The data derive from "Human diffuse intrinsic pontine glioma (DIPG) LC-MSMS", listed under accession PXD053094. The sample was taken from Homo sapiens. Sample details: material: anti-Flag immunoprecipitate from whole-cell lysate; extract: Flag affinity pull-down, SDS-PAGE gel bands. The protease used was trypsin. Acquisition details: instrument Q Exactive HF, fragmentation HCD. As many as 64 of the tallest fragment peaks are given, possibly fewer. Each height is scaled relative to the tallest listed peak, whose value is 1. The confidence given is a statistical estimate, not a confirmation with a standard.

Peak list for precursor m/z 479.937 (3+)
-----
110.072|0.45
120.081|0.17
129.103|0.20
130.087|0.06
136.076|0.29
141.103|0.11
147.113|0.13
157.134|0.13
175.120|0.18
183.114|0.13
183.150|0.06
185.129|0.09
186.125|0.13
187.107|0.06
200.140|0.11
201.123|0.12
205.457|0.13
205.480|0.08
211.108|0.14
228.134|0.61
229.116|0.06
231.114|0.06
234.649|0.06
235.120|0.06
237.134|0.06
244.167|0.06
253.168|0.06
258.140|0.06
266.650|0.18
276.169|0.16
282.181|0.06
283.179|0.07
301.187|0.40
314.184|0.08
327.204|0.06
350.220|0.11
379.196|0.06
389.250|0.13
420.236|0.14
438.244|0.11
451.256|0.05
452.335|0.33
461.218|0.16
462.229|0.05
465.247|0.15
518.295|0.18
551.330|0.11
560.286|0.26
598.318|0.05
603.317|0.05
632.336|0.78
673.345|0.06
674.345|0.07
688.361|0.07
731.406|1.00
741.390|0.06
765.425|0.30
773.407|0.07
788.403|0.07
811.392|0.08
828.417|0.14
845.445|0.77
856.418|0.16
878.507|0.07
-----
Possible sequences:
1. [+57.0215]-KQM[+15.9949]VIDVLHPGK, probability 60%
2. K[+57.0215]QM[+15.9949]VIDVLHPGK, probability 30%
Precursor neutral mass: 1436.789 Da
Explained peaks for the first candidate: imm H at 110.07, y1-H2O at 129.10, y1-NH3 at 130.09, y1 at 147.11, b1 at 186.13, y2-NH3 at 187.11, b3^2+ at 231.11, y5^2+ at 276.17, y3-H2O at 283.18, y3 at 301.19, b2 at 314.18, int. VLH at 350.22, y4-H2O at 420.24, y4 at 438.24, b3 at 461.22, int. DVLH at 465.25, y5 at 551.33, b4 at 560.29, y7 at 765.43, b6 at 788.40, y8 at 878.51